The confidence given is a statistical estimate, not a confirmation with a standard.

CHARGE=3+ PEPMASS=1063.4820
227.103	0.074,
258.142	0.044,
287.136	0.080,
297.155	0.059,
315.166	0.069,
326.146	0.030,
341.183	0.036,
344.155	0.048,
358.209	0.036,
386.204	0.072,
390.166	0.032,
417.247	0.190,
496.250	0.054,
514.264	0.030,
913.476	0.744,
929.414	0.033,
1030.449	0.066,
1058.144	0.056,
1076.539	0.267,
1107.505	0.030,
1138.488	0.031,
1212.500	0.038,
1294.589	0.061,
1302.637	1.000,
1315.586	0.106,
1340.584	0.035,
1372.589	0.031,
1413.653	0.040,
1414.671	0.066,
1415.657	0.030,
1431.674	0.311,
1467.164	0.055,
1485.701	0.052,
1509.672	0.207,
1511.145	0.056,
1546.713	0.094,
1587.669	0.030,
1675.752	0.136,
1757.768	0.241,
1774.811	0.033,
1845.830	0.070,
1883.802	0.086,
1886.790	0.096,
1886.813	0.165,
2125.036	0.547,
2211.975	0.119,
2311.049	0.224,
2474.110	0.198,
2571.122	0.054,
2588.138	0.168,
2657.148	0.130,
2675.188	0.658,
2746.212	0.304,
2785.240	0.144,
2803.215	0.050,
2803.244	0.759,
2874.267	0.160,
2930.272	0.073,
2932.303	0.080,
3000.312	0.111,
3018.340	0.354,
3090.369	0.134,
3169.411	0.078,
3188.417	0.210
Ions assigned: -
Ranking: not identified

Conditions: Sample species: Enterobacter cloacae. Sample conditions: strain: ATCC 23355; material: cell lysate; extract: streptavidin enrichment of click-labelled proteins. The peptides come from proteins digested with trypsin. Recorded on Q Exactive Plus. Peaks come from MaxQuant's processed lists, in which most multiply charged fragments are given as 1+.